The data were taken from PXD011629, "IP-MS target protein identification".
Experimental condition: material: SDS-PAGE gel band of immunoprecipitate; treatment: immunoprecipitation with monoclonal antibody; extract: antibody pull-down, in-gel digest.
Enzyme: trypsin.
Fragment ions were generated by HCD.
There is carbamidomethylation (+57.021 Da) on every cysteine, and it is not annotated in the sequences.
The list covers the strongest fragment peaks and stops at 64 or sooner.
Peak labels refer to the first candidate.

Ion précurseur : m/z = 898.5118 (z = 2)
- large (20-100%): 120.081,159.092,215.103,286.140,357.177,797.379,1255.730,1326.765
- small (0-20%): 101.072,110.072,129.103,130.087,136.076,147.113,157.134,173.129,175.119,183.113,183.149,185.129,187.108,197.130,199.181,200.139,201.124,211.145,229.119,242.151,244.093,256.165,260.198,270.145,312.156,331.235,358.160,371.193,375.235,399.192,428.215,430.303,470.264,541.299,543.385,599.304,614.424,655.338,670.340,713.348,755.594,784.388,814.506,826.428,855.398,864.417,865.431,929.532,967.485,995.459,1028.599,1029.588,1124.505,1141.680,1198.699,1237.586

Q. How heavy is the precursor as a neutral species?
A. 1795.009 Da, i.e. (m/z − 1.00728) × 2.

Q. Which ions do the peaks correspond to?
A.
y1-18: 129.103
y1-17: 130.087
y1: 147.113
AI-28 internal: 157.134
AI internal: 185.129
a2: 187.108
b2: 215.103
VAA internal: 242.151
AAI internal: 256.165
y2: 260.198
b3: 286.140
y3: 331.235
b4: 357.177
y4: 430.303
b5: 470.264
b6: 541.299
y5: 543.385
y6: 614.424
b8: 655.338
y8: 814.506
y9: 929.532
y10: 1028.599
y11: 1141.680
y12: 1198.699
y13: 1255.730
y14: 1326.765

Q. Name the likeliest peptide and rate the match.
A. DVAAIAGGLVDAEALVALK
Chance of being right: 0.99

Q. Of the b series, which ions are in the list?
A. b2, b3, b4, b5, b6 and b8.

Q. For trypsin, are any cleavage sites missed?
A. No missed sites.

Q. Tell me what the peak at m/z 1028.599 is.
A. Ion: y10. m/z: 1028.599. Corresponds to the last 10 residues (VDAEALVALK), charge 1+.